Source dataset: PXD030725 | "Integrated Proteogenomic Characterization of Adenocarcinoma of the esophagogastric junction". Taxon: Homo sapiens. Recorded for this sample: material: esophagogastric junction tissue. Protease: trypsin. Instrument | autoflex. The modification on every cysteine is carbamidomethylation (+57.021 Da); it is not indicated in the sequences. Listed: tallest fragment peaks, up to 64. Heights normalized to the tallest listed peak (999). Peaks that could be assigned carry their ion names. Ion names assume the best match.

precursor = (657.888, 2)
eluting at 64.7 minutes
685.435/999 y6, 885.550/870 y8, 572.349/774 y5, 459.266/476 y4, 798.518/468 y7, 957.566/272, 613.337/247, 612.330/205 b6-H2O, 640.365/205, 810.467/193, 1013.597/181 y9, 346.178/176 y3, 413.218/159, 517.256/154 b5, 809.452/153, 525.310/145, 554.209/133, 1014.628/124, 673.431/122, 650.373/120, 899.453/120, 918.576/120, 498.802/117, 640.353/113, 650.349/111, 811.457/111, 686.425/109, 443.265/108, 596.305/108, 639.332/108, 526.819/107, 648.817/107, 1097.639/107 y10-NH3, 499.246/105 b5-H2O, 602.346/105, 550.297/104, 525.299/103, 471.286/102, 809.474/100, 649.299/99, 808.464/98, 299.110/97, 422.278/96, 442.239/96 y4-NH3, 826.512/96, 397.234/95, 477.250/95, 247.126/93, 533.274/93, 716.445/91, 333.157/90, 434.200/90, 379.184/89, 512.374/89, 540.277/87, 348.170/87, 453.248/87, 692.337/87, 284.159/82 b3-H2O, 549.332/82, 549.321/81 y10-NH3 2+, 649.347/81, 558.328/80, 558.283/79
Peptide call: SLTQSLLILGNR
Conf.: very strong
Modified residues: none | Calculated monoisotopic mass: 1313.7667 Da | Intensity explained: 46% | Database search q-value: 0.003 | Source protein: Alpha-N-acetylgalactosaminide alpha-2,6-sialyltransferase 1 (ST6GALNAC1, Q9NSC7) | Position in protein: 417-428 | Taxon: Homo sapiens